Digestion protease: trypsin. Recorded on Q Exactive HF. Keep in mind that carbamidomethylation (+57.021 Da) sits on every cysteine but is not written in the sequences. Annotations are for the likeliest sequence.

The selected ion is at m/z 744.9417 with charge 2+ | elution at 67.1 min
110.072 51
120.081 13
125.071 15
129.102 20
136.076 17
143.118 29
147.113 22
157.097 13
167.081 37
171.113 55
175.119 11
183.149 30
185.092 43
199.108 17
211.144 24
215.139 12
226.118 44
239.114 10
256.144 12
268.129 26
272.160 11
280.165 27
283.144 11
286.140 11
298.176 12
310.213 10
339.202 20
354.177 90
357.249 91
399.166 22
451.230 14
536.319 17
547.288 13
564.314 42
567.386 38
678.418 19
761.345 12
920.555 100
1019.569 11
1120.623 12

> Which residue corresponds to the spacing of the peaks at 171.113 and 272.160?
The spacing of 101.047 matches threonine (T), whose residue mass is 101.048.

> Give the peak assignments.
y1: 147.113
y3: 357.249
y5: 567.386
y8: 920.555
b2: 171.113
b3: 272.160
y1-18: 129.102
y6-17: 678.418
a2: 143.118
int TPS-18: 268.129
int PSI-18: 280.165
int TPS: 286.140
int PSI: 298.176
int IPQ: 339.202
int PQQ: 354.177
int PQQP: 451.230
int PQQPI: 564.314

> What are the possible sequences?
#1 VATPSIPQQPIPLK, probability 0.99